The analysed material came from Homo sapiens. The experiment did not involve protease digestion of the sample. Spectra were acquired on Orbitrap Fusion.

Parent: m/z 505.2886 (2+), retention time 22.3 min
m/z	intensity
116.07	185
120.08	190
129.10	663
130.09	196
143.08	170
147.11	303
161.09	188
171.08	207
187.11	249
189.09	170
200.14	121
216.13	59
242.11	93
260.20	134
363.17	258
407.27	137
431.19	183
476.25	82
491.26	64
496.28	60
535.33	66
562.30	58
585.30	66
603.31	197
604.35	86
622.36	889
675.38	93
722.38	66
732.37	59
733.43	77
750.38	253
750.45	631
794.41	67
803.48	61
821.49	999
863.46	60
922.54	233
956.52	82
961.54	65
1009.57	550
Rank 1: STAKSQFLK
Conf.: 0.99
PTMs: none
Calculated mass: 1008.5604 Da
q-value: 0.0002
Protein match: DNA replication licensing factor MCM6 (MCM6, Q14566)
Position in protein: 399-407
Species: Homo sapiens
Precursor neutral mass: 1008.563 Da
Marked peaks: F immonium at 120.08 | y_1-H2O at 129.10 | y_1-NH3 at 130.09 | y_1 at 147.11 | a_2 at 161.09 | b_2-H2O at 171.08 | b_2 at 189.09 | internal AK at 200.14 | internal KS at 216.13 | b_3-H2O at 242.11 | y_2 at 260.20 | internal SQF at 363.17 | y_3 at 407.27 | internal SQFL at 476.25 | internal KSQF at 491.26 | p-H2O²⁺ at 496.28 | y_4 at 535.33 | b_6-H2O at 585.30 | b_6 at 603.31 | y_5-H2O at 604.35 | y_5 at 622.36 | a_7 at 722.38 | b_7-H2O at 732.37 | y_6-NH3 at 733.43 | b_7 at 750.38 | y_6 at 750.45 | y_7-H2O at 803.48 | y_7 at 821.49 | b_8 at 863.46 | y_8 at 922.54 | p at 1009.57